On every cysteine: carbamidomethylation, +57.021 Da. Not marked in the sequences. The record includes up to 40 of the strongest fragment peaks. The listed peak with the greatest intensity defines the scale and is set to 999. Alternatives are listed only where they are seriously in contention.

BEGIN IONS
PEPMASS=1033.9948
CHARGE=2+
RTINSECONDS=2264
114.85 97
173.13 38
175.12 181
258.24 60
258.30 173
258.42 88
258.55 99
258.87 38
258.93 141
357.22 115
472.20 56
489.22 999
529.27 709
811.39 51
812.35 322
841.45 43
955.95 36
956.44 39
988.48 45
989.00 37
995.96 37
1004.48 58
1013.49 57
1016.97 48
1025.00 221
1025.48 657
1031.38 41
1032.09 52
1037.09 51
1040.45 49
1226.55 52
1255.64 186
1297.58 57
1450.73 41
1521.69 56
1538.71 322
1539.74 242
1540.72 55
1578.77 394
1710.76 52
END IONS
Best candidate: SIRGDQIAWVEGHEPGCR (0.90)
PTMs: only the fixed ones; Precursor mass error: -0.1 ppm; Share of listed intensity explained: 74%; Source protein: Prolyl hydroxylase EGLN2 (EGLN2, Q96KS0); Residues: 234-251; Taxon: Homo sapiens; Neutral mass: 2065.975 Da; Stretches of unproven order: S1-R3, G4-D5, Q6-I7, V10-E11, G12-E14, P15-C17
Ion assignments: 173.13 (a(2)+), 175.12 (y(1)+), 357.22 (b(3)+), 472.20 (y(4)-NH3+), 489.22 (y(4)+), 529.27 (b(5)+), 812.35 (y(7)+), 841.45 (b(8)+), 1025.00 (precursor-H2O++), 1025.48 (precursor-NH3++), 1040.45 (y(9)+), 1226.55 (y(10)+), 1255.64 (b(11)+), 1297.58 (y(11)+), 1521.69 (y(13)-NH3+), 1538.71 (y(13)+), 1578.77 (b(14)+), 1710.76 (y(15)+)

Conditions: The specimen is from Homo sapiens. Digestion: trypsin. Ion dissociation was performed by HCD.